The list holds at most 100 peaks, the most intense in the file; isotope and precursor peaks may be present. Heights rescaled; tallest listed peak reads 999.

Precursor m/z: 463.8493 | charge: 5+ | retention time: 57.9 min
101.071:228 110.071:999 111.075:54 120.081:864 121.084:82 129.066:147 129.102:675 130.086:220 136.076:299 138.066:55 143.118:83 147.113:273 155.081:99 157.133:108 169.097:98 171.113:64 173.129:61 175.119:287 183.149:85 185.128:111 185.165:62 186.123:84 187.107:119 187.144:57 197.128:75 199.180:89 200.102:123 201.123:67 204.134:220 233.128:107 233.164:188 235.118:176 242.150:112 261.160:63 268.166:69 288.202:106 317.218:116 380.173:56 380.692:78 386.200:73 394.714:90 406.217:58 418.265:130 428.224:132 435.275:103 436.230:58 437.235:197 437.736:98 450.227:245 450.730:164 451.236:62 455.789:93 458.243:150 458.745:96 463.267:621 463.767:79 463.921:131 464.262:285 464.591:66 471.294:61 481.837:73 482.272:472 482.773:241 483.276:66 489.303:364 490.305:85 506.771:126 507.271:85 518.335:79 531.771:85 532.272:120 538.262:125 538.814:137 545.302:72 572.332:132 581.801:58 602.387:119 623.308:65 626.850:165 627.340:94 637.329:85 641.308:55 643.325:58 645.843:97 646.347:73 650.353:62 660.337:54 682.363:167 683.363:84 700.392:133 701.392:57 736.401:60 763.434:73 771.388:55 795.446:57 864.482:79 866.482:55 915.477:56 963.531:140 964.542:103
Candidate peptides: {"SPLHHAQQLQLFSQQHFLR": "99%"}
Chemical formula: C105H159N33O27 | Calculated mass: 2314.2083 Da | Explained intensity: 31% | Bonds covered: 11 of 18 | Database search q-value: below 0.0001 | Source protein: Trinucleotide repeat-containing gene 18 protein (TNRC18, O15417) | Species: Homo sapiens | Neutral mass: 2314.210 Da | Residues whose order the peaks leave open: S1-A6, Q10-L11, S13-Q14
Peak assignments:
mz,ion
175.12,y1+
288.20,y2+
435.28,y3+
572.33,y4+
700.39,y5+
915.48,y7+
458.24,y7++
531.77,y8++
643.33,b6+
771.39,b7+
386.20,b7++
450.23,b8++
506.77,b9++
627.34,b11++
406.22,y6-NH3++
101.07,immonium Q
110.07,immonium H
120.08,immonium F
111.08,immonium H isotope
121.08,immonium F isotope
450.73,b8++ isotope
451.24,b8++ 2nd isotope
458.75,y7++ isotope
507.27,b9++ isotope
701.39,y5+ isotope

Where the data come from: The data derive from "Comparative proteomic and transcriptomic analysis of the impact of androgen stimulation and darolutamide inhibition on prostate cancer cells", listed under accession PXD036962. This one is from Homo sapiens. Protease: trypsin. The instrument was Q Exactive Plus, and the fragmentation method was HCD.